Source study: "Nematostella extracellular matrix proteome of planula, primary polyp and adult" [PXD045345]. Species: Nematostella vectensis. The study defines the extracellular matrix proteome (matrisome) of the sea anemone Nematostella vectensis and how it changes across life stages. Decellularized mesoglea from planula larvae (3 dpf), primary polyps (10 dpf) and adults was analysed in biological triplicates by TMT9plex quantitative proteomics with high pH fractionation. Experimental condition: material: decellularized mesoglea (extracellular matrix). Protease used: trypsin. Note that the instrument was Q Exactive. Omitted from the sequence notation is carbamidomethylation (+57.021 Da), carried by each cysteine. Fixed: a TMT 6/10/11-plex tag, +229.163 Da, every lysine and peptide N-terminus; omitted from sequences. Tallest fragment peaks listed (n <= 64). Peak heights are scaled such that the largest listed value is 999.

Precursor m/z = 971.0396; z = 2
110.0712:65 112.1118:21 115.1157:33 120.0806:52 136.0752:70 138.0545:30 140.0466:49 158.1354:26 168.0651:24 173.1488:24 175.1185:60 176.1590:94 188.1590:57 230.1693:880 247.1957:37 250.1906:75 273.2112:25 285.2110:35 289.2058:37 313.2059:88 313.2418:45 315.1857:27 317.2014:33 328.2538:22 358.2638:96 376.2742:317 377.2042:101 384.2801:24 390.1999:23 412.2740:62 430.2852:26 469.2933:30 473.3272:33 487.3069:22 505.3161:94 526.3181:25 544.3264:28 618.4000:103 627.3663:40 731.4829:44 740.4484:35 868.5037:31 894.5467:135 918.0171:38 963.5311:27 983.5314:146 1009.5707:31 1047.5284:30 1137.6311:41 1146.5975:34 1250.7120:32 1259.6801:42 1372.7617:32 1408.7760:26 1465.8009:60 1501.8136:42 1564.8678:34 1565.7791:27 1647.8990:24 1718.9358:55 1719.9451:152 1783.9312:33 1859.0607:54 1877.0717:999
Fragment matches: 376.27 y1; 505.32 y2; 618.40 y3; 731.48 y4; 894.55 y5; 1009.57 y6; 1137.63 y7; 1250.71 y8; 1408.78 y10; 1465.80 y11; 1564.87 y12; 377.20 b1; 1047.53 b8; 358.26 y1-H2O; 487.31 y2-H2O; 412.27 b2-CH4SO; 469.29 b3-CH4SO; 526.32 b4-CH4SO; 627.37 b5-CH4SO; 740.45 b6-CH4SO; 868.50 b7-CH4SO; 983.53 b8-CH4SO; 1146.60 b9-CH4SO; 1259.68 b10-CH4SO; 1372.76 b11-CH4SO; 136.08 Imm-Y; 230.17 intact tag
Assignment: M[+15.9949]VGGTIQDYLLEK
Assignment confidence: almost certain
Not ruled out: none close
Chemical formula: C81[13C]8H147N17[15N]2O26S
Theoretical neutral mass: 1940.0694 Da
Matched intensity: 50%
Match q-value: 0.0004
Organism: Nematostella vectensis
Precursor neutral mass: 1940.065 Da